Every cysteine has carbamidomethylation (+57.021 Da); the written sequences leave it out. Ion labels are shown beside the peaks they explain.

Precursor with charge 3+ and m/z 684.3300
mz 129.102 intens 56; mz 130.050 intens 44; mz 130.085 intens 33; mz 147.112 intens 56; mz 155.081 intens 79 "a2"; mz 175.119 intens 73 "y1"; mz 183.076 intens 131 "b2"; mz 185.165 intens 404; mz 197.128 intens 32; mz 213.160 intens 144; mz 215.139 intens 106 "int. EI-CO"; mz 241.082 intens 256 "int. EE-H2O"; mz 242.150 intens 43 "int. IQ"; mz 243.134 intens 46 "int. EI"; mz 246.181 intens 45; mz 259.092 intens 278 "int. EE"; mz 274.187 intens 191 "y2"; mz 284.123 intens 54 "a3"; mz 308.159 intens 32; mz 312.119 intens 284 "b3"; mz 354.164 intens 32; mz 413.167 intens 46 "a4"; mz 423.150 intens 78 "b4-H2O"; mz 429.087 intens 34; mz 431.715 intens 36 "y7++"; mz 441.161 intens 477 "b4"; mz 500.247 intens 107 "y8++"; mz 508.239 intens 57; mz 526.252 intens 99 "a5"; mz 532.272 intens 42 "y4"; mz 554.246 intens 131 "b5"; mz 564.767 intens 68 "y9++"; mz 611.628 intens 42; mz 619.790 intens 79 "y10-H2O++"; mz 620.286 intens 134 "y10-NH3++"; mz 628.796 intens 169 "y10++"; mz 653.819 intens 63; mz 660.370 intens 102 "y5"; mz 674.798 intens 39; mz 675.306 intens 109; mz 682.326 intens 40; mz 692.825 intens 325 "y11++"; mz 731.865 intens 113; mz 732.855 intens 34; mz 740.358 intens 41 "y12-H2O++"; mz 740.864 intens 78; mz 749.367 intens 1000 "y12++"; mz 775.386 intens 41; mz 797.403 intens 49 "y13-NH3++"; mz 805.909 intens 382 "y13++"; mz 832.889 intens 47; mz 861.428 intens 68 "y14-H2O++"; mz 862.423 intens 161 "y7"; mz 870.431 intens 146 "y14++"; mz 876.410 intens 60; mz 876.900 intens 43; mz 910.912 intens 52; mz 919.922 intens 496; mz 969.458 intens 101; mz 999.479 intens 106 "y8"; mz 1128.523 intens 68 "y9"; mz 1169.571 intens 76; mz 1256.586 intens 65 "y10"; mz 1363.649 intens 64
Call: [Gln->pyro-Glu]-QAEEIIQQEHSDKEEVR (99%)
PTMs: cyclisation to pyroglutamate on the N-terminus | Error: +3.8 ppm | Explained intensity: 69% | Cleavages seen: 13 of 16 | Organism: Homo sapiens | Order taken from the database: Q1-A2, S11-D12

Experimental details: The sample derives from Homo sapiens. Precursors were fragmented using HCD.